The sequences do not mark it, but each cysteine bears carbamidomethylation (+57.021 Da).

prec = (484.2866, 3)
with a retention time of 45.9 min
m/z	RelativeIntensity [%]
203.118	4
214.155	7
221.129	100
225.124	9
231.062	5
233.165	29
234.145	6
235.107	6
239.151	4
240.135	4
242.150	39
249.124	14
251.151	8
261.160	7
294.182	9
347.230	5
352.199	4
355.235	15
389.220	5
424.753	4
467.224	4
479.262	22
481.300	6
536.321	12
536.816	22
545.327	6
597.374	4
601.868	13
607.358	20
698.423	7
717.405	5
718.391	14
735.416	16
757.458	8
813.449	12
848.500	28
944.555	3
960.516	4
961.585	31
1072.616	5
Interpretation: TFLQLLQKGQFK, probability 99%
Chemical formula: C69H111N17O17 | Monoisotopic mass: 1449.8344 Da | Share of listed intensity explained: 81% | Bonds covered: 8 of 11 | From protein: Arylphorin (LOC113516268, Q24995) | Neutral mass: 1449.838 Da | Order not fixed by the main ion series: T1-F2, G9-Q10, F11-K12
Fragment matches: 294.182 y2; 479.262 y4; 240.135 y4(2+); 607.358 y5; 735.416 y6; 848.500 y7; 424.753 y7(2+); 961.585 y8; 481.300 y8(2+); 545.327 y9(2+); 601.868 y10(2+); 249.124 b2; 718.391 y6-NH3; 944.555 y8-NH3; 1072.616 y9-NH3; 536.816 y9-NH3(2+); 698.423 b6-H2O; 221.129 a2; 214.155 internal-LQ-CO; 233.165 internal-FL-CO; 242.150 internal-LQ; 261.160 internal-FL; 355.235 internal-LQL; 389.220 internal-FLQ

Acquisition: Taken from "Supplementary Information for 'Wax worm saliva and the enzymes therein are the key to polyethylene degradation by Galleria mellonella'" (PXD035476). Taxon: Galleria mellonella. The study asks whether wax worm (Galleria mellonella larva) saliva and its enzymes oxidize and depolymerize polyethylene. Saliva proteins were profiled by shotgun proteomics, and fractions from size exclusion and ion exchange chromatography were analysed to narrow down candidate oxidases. Saliva diluted in Tris-Cl/NaCl/DTT/glycerol buffer; tryptic peptides separated on Easy-nLC 1000 with PepMap C18 (15 cm), 60 min gradient; Q Exactive HF, data-dependent top-15 HCD, positive mode; Sequest/Proteome Discoverer search. Experimental condition: material: saliva; time: larva; medium: beeswax. The peptides result from digestion with trypsin. Which instrument? Q Exactive HF.